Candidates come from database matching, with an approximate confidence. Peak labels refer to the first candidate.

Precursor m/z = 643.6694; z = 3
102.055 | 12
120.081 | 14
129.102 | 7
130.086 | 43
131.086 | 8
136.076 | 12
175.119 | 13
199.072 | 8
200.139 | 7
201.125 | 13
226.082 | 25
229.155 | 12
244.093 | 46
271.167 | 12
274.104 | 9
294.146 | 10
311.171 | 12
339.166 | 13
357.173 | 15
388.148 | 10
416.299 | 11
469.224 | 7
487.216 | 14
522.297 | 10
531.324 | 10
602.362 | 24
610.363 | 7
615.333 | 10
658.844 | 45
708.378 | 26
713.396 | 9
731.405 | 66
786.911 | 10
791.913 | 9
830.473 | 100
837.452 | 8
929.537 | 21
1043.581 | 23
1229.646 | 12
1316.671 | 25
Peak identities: nothing assigned
Leading candidate: unidentified
Neutral mass: 1927.986 Da

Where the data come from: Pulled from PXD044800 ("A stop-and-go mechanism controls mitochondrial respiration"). Species of origin: Saccharomyces cerevisiae. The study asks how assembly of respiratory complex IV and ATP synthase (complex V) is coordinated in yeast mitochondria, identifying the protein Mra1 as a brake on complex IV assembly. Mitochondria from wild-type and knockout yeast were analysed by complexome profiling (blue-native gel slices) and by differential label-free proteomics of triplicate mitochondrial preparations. Sample conditions: material: mitochondria. Enzymatic digestion was performed using trypsin. Acquired on Orbitrap Exploris 480.